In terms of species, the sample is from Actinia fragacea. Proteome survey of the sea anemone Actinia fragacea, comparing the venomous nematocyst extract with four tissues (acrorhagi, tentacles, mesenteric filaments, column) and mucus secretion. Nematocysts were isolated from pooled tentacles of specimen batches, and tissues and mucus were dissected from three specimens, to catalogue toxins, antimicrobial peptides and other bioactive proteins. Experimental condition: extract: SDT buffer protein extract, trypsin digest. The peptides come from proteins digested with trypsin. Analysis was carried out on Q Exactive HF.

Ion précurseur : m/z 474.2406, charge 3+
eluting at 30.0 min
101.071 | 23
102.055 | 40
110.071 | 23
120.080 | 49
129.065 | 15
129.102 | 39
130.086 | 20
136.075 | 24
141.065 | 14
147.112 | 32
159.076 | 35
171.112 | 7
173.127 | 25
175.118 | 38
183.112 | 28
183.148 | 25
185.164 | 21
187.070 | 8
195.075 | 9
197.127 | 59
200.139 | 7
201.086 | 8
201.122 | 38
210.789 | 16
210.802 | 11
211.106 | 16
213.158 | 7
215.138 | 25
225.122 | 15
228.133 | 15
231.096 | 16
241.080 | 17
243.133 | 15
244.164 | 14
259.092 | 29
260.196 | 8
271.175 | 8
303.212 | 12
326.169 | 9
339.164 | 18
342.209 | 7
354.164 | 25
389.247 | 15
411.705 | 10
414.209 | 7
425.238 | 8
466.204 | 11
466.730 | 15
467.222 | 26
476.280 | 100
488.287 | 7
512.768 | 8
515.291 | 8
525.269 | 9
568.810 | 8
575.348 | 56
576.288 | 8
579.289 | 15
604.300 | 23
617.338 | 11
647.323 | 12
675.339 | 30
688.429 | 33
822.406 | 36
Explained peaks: immonium Q (101.071); a1 (102.055); immonium F (120.080); y1-18 (129.102); y1-17 (130.086); y1 (147.112); a2 (215.138); b2-18 (225.122); b2 (243.133); y2 (303.212); b3-18 (354.164); y7^2 (411.705); y8-18^2 (466.730); y8-17^2 (467.222); y9^2 (525.269); y5 (604.300); y6 (675.339); y7 (822.406)
Top hit: ELEVQFAEGDRK
Est. probability: 99%
Other contenders: none close
Precursor error: +0.4 ppm
Share of listed intensity explained: 34%
Cleavages seen: 7 of 11
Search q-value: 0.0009
Protein: Serine/arginine-rich splicing factor 10 (LOC116305439, A0A6P8IZL3)
Protein positions: 80-91
Observed mass: 1419.700 Da